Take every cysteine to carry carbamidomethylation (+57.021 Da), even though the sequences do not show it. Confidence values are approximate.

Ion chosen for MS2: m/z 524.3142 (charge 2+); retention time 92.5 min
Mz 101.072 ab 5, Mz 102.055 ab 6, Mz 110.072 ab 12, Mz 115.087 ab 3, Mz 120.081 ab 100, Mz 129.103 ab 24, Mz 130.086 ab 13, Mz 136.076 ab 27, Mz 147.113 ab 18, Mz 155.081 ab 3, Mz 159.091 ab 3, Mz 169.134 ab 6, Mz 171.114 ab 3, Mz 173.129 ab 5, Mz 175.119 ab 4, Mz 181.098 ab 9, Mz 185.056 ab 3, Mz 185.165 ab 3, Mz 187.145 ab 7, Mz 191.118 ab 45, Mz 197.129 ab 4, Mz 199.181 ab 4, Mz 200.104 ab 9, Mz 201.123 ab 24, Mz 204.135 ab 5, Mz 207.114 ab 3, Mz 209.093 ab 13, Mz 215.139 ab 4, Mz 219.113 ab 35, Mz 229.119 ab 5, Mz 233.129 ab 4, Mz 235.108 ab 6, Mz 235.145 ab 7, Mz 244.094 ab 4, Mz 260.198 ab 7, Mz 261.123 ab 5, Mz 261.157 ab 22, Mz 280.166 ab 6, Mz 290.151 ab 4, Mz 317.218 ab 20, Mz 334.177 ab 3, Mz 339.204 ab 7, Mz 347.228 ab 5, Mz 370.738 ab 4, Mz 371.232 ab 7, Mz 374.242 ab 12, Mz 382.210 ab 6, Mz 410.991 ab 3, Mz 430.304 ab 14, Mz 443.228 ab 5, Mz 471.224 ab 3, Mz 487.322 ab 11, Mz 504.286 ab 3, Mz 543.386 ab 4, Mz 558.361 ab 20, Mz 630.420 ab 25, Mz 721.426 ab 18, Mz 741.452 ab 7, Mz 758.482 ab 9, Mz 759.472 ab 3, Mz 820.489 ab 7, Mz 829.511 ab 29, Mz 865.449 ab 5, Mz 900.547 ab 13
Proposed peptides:
#1 FAAQSIIGLK 0.99
Mods: none
Chemical formula: C49H82N12O13
Calculated mass: 1046.6124 Da
Error: +1.4 ppm
Matched intensity: 59%
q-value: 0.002
Termini: one end was not made by the enzyme
Order not shown by the fragments: none
Ions assigned:
mz,ion
147.113,y1
260.198,y2
317.218,y3
430.304,y4
543.386,y5
630.420,y6
758.482,y7
829.511,y8
900.547,y9
219.113,b2
290.151,b3
129.103,y1-H2O
130.086,y1-NH3
741.452,y7-NH3
370.738,y7-H2O++
371.232,y7-NH3++
191.118,a2
171.114,internal IG
173.129,internal SI-CO
200.104,internal AQ
201.123,internal SI
101.072,Q immonium
120.081,F immonium

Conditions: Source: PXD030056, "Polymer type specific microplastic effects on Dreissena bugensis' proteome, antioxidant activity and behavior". The sample material stems from Dreissena rostriformis bugensis. Sample conditions: material: digestive gland. The protease used was trypsin. Source instrument: Q Exactive HF-X.